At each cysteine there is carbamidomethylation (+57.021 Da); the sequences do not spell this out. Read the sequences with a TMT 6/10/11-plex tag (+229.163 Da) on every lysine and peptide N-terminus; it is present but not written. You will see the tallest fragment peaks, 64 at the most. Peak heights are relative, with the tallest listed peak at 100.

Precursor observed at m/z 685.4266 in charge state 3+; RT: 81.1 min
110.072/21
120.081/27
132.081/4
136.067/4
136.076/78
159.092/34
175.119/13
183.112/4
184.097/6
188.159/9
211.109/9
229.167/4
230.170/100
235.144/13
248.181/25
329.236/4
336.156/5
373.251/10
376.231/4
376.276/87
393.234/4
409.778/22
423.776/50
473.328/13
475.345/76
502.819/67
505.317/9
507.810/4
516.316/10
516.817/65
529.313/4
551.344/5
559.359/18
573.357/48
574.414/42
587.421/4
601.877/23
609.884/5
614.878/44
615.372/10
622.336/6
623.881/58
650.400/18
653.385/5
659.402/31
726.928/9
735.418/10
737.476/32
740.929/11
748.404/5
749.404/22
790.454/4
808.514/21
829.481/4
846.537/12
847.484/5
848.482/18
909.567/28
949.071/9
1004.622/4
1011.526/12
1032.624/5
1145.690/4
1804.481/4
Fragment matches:
136.076 imm(Y)
159.092 imm(W)
230.170 whole tag
336.156 int. TAY
373.251 b3++
376.276 y1
423.776 b4++
475.345 y2
502.819 y7-H2O++
507.810 b5-H2O++
516.817 b5++
573.357 b6++
574.414 y3
587.421 b1
614.878 b7-H2O++
615.372 b7-NH3++
623.881 b7++
650.400 b8-H2O++
659.402 b8++
737.476 y4
740.929 b9++
790.454 b10++
808.514 y5
846.537 b4
909.567 y6
1004.622 y7-H2O
1032.624 b5
1145.690 b6
Possible sequences:
- KASTWLTAYVVK: 99%
Mods: only the fixed ones
Molecular formula: C89[13C]12H163N18[15N]3O23
Calculated mass: 2053.2544 Da
Bonds covered: 10 of 11
Protein match: Complement C3 (C3, A0ABI8ASK7)
Precursor neutral mass: 2053.258 Da
Residues whose order the peaks leave open: A2-S3

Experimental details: The analysed material came from Felis catus. Recorded for this sample: material: serum. Peptides were generated by digestion with trypsin. Acquisition was done on Q Exactive.